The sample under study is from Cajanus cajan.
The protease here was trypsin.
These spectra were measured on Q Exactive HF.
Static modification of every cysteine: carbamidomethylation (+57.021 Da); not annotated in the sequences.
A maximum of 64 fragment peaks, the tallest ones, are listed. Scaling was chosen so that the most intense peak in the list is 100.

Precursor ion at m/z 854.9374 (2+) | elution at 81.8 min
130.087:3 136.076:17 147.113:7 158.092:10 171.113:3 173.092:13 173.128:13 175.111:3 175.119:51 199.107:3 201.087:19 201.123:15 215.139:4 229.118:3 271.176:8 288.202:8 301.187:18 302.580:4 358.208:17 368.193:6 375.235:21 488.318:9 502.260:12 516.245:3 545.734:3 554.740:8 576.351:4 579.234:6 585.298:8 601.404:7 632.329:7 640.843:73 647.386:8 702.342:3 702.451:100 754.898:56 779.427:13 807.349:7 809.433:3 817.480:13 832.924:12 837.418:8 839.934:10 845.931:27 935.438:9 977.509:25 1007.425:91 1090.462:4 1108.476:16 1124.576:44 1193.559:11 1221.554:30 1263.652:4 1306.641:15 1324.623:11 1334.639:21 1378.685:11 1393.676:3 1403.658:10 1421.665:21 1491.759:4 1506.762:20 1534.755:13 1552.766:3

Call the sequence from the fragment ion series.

The uncharged mass of the precursor at m/z 854.9374 (2+) is 1707.860 Da.

We read the y series from the C-terminus, starting from water plus a proton (19.018):
y1 175.119: +156.101 = R
y2 288.202: +113.083 = L/I
y3 375.235: +87.033 = S
y4 488.318: +113.083 = L/I
y5 601.404: +113.086 = L/I
y6 702.451: +101.047 = T
y7 817.480: +115.029 = D
y8 977.509: +160.029 = C(+57.02)
y9 1124.576: +147.067 = F
Whole peptide (MH+) minus the last y ion: 584.29 = an unassigned stretch

b series, N-terminal end first, starting from the mass of a proton (1.007):
b2 201.087: +200.080 = perhaps A + E (order unknown)
b? 585.298: +384.211 = an unassigned stretch
b? 1007.425: +422.127 = an unassigned stretch
b? 1108.476: +101.051 = T
b? 1221.554: +113.078 = L/I
b? 1334.639: +113.085 = L/I
b? 1421.665: +87.026 = S
b? 1534.755: +113.090 = L/I
From: last b ion; to: whole peptide (MH+ - H2O); difference: 156.10 = R

Putting the steps together: [gap 200.080][gap 384.211]FCDTLLSLR. This is not a full sequence. I and L are not distinguished.

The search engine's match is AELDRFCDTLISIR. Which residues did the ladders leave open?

200.080: AE, 200.080 by calculation
384.211: LDR, 384.212 by calculation
Total: 1707.861 Da calculated, 1707.860 Da from the precursor.

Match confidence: high
Peak identities: 175.119 = y1; 288.202 = y2; 375.235 = y3; 488.318 = y4; 601.404 = y5; 702.451 = y6; 817.480 = y7; 977.509 = y8; 1124.576 = y9; 640.843 = y10(2+); 754.898 = y12(2+); 201.087 = b2; 585.298 = b5; 1007.425 = b8; 1108.476 = b9; 554.740 = b9(2+); 1221.554 = b10; 1334.639 = b11; 1421.665 = b12; 1534.755 = b13; 158.092 = y1-NH3; 271.176 = y2-NH3; 358.208 = y3-NH3; 1263.652 = y10-NH3; 632.329 = y10-NH3(2+); 1378.685 = y11-NH3; 1491.759 = y12-NH3; 1090.462 = b9-H2O; 545.734 = b9-H2O(2+); 1403.658 = b12-H2O; 702.342 = b12-H2O(2+); 173.092 = a2; 1193.559 = a10; 1306.641 = a11; 1393.676 = a12; 1506.762 = a13; 845.931 = parent-H2O(2+); 173.128 = internal-IS-CO; 201.123 = internal-IS; 215.139 = internal-TL; 229.118 = internal-LD; 579.234 = internal-DRFC